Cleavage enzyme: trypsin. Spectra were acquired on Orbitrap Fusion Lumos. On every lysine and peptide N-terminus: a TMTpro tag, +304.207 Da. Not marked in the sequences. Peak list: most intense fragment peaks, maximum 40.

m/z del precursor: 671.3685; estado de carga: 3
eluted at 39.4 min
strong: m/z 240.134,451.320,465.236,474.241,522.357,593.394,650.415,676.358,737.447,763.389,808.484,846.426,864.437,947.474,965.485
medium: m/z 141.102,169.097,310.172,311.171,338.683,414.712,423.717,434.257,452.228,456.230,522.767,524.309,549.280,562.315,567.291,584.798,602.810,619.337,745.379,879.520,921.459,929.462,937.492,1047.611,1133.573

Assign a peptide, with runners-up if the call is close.
#1 EGAGGSTTPAAASGAAK (0.99)

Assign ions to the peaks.
141.102 PA-CO internal; 169.097 PA internal; 240.134 PAA internal; 311.171 PAAA internal; 434.257 b1; 451.320 y1; 522.357 y2; 524.309 y9++; 562.315 b3; 593.394 y3; 619.337 b4; 650.415 y4; 676.358 b5; 737.447 y5; 745.379 b6-H2O; 763.389 b6; 808.484 y6; 846.426 b7-H2O; 864.437 b7; 879.520 y7; 937.492 a8; 947.474 b8-H2O; 965.485 b8; 1047.611 y9; 1133.573 b10

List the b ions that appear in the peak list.
b1, b3, b4, b5, b6, b7, b8 and b10.

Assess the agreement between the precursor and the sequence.
Theory gives m/z 671.3683; the error is then +0.3 ppm.

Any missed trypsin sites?
No missed sites.